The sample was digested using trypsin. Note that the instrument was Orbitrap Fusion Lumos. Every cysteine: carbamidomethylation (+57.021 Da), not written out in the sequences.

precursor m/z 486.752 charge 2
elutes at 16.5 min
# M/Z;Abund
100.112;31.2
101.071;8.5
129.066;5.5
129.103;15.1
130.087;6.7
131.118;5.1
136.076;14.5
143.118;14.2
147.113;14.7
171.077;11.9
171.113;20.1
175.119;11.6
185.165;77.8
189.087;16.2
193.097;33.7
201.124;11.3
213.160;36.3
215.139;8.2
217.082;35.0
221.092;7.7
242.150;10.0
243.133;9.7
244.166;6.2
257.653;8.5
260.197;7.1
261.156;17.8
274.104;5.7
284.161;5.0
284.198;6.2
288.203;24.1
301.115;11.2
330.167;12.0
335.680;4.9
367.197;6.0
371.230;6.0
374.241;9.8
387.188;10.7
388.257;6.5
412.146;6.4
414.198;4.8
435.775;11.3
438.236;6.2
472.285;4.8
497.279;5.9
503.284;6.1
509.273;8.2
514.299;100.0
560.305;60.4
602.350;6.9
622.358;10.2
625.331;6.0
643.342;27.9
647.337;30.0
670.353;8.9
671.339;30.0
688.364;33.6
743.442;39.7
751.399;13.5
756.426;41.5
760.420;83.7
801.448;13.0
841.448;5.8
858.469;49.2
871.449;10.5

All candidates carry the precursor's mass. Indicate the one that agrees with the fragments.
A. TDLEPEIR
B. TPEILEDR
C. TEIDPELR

A: TDLEPEIR.

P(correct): 0.99
Peak identities: 175.119 (y1) | 189.087 (a2) | 217.082 (b2) | 257.653 (y4(2+)) | 288.203 (y2) | 330.167 (b3) | 514.299 (y4) | 625.331 (y5-H2O) | 643.342 (y5) | 756.426 (y6) | 871.449 (y7)
Probably mixed in: LGLQGDQIK/2 at m/z 486.28, with 147.113 (y1) | 171.113 (b2) | 260.197 (y2) | 284.198 (b3) | 388.257 (y3) | 503.284 (y4) | 560.305 (y5) | 688.364 (y6) | 801.448 (y7) | 858.469 (y8)